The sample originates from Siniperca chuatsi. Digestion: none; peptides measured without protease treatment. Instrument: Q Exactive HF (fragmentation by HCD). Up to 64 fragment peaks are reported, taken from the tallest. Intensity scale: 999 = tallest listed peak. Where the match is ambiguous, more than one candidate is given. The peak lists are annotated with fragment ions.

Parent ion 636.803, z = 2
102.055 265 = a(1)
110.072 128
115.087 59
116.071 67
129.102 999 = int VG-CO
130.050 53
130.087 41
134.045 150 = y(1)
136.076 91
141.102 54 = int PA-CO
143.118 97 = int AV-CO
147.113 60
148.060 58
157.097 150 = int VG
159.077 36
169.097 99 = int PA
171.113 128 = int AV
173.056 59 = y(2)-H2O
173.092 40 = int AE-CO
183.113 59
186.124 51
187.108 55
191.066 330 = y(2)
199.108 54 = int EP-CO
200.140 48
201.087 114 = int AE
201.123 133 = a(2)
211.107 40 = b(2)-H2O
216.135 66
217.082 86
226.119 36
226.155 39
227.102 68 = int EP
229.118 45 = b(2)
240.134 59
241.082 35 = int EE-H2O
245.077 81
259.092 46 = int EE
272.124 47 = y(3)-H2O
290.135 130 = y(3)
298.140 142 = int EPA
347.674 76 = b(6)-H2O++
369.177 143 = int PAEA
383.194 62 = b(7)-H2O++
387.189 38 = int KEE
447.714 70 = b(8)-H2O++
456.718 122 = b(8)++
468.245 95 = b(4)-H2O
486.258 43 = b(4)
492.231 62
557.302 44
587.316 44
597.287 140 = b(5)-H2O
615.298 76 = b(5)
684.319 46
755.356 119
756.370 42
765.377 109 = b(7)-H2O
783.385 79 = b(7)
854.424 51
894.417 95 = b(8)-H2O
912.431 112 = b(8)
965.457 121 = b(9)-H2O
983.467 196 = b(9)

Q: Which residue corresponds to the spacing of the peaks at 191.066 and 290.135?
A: The residue matching the gap of 99.069 is valine (V), residue mass 99.068.

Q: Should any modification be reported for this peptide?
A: No, none to report.

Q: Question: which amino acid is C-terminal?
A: Aspartate, i.e. D.

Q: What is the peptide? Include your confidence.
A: EVKEEPAEAVGD
Assignment confidence: high, 99%

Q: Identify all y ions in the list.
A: y1, y2 and y3.

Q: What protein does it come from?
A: Troponin I (B9VJM2), residues 142 to 153.

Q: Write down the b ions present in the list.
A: b2, b4, b5, b7, b8 and b9.